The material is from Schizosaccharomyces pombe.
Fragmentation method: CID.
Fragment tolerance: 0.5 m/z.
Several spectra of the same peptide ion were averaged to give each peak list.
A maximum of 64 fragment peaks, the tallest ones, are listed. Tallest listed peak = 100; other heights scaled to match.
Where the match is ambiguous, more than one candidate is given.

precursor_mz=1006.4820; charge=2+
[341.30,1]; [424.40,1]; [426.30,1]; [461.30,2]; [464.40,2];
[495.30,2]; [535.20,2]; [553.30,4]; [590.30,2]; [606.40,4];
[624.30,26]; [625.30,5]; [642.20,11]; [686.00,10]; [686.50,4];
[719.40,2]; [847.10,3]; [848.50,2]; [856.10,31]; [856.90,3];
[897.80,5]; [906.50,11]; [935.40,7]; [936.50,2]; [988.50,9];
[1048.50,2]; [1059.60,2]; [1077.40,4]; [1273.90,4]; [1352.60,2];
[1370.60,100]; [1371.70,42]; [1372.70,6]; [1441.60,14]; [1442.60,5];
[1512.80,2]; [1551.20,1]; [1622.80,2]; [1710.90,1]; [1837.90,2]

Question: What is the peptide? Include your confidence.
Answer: {"AETPTAAPPQISEEEASQR": "99%"}

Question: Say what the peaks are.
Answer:
461.30: y4
553.30: b6-H2O
590.30: y5
624.30: b7-H2O
625.30: b7-H2O iso1
642.20: b7
686.00: y12++
719.40: y6
847.10: y16-H2O++
848.50: y7
856.10: y16++
906.50: y17++
935.40: y8
1048.50: y9
1059.60: b11-H2O
1077.40: b11
1352.60: y12-H2O
1370.60: y12
1371.70: y12 iso1
1441.60: y13
1442.60: y13 iso1
1512.80: y14
1622.80: b16
1837.90: b18

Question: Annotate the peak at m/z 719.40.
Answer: Identity of m/z 719.40: y6 - the last 6 residues (EEASQR), charge 1+.

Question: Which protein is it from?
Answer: Eukaryotic translation initiation factor 4 gamma (tif471, Q10475), residues 507 to 525.

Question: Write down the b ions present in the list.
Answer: b7, b11, b16 and b18.

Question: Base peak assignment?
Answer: Peak at m/z 1370.60, assigned y12: the last 12 residues (PPQISEEEASQR), charge 1+.